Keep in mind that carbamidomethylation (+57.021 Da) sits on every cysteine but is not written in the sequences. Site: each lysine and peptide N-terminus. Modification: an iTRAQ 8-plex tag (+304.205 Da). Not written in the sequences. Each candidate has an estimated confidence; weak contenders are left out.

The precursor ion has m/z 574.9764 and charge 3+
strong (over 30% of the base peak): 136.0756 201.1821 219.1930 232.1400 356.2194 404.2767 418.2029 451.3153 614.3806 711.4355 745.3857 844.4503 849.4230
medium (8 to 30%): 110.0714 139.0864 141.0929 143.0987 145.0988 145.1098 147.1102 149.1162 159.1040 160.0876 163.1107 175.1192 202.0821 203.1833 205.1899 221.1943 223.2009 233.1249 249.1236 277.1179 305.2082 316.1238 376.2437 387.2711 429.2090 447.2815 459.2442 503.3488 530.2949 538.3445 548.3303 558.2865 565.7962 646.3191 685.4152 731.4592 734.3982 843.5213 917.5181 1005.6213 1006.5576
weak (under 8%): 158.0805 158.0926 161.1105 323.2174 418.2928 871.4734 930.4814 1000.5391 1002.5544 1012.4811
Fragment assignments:
451.3153,y1
614.3806,y2
711.4355,y3
356.2194,y3²⁺
376.2437,b1
447.2815,b2
548.3303,b3
734.3982,b5
849.4230,b6
1012.4811,b7
136.0756,Imm-Y
Potential peptides:
  AATADDYPYK | 99%
Formula: C64[13C]14H119N17[15N]2O24 | Bond coverage: 8 of 9 | From protein: Non-canonical purine NTP phosphatase/PRRC1 domain-containing protein (C7M84_002156, A0A3R7MKH8) | Measured neutral mass: 1721.907 Da | Order not fixed by the main ion series: A4-D5

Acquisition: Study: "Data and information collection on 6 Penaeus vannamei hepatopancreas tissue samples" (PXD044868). The sample analysed here came from Penaeus vannamei. Experimental condition: material: hepatopancreas; treatment: white spot syndrome virus infection; time: 12 h post infection. The proteins were cleaved with trypsin. The peptides were measured on Q Exactive HF.